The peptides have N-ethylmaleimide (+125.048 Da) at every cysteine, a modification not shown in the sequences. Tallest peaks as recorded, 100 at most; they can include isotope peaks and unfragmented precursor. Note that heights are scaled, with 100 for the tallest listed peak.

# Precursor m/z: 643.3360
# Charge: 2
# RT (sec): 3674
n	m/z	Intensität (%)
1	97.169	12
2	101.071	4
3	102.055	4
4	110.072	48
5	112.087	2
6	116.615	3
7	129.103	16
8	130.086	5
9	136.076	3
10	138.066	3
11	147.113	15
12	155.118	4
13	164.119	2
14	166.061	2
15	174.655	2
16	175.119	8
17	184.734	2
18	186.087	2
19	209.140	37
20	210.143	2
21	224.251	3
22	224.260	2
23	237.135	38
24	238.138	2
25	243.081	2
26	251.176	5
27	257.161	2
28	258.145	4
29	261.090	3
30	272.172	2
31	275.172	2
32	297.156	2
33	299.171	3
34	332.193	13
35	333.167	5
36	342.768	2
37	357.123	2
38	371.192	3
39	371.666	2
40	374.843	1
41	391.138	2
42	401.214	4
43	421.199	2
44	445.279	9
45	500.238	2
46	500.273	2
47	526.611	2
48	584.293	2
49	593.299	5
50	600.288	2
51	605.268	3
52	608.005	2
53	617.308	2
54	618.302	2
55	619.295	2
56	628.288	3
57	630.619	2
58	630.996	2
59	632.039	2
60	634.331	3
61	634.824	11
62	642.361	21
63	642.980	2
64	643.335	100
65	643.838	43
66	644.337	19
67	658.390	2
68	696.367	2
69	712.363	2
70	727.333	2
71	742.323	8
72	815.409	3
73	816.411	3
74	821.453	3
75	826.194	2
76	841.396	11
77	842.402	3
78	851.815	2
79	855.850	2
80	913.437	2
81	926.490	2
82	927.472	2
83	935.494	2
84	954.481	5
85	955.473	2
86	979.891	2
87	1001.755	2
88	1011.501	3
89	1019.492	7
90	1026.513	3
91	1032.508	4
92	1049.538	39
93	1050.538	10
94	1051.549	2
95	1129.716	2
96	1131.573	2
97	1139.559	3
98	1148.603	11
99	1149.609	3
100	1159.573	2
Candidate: HVNNYNVLGQK
Confidence: secure
Mods: none | Chemical formula: C56H88N18O17 | Precursor error: -0.0 ppm | Bond coverage: 10 of 10 | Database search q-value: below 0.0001 | Taxon: Drosophila melanogaster | Observed mass: 1284.657 Da | Residues whose order the peaks leave open: none
Peak identities: 101.071 = Imm-Q | 110.072 = Imm-H | 129.103 = y1-H2O | 130.086 = y1-NH3 | 136.076 = Imm-Y | 147.113 = y1 | 186.087 = internal-GQ | 209.140 = a2 | 210.143 = a2 13C | 237.135 = b2 | 238.138 = b2 13C | 257.161 = y2-H2O | 258.145 = y2-NH3 | 275.172 = y2 | 299.171 = internal-LGQ | 332.193 = y3 | 333.167 = b3-H2O | 371.666 = b6^2 | 421.199 = b7^2 | 445.279 = y4 | 600.288 = a5 | 628.288 = b5 | 634.331 = precursor-H2O^2 | 634.824 = precursor-NH3^2 | 643.335 = precursor^2 | 643.838 = precursor^2 13C | 644.337 = precursor^2 13C2 | 658.390 = y6 | 742.323 = b6 | 821.453 = y7 | 841.396 = b7 | 842.402 = b7 13C | 926.490 = a8 | 935.494 = y8 | 954.481 = b8 | 1011.501 = b9 | 1032.508 = y9-NH3 | 1049.538 = y9 | 1050.538 = y9 13C | 1051.549 = y9 13C2 | 1131.573 = y10-NH3 | 1139.559 = b10 | 1148.603 = y10 | 1149.609 = y10 13C

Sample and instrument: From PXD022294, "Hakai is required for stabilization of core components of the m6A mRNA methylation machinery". Taxon: Drosophila melanogaster. Protease: trypsin. How were the spectra acquired? On Q Exactive Plus, using HCD.